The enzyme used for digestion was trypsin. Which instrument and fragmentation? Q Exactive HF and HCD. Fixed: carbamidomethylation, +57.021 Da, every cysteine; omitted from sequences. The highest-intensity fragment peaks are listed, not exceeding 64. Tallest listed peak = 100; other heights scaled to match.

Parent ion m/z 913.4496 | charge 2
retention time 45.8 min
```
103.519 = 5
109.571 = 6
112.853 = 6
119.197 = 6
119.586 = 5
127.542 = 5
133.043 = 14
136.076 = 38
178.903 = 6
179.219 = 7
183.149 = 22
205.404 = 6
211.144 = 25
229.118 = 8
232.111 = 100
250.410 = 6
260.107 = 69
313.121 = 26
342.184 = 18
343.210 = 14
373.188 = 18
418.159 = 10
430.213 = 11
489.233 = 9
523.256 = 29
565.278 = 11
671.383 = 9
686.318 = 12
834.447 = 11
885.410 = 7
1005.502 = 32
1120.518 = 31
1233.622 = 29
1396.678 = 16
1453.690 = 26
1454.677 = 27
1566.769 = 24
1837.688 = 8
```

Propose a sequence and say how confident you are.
{"CVLGYIDGNYLNTPAR": "99%"}

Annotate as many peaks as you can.
a1: 133.043
Y immonium: 136.076
internal ID: 229.118
a2: 232.111
b2: 260.107
y3: 343.210
b3: 373.188
b4: 430.213
y6: 671.383
y7: 834.447
y9: 1005.502
y10: 1120.518
y11: 1233.622
y12: 1396.678
y13: 1453.690
y14: 1566.769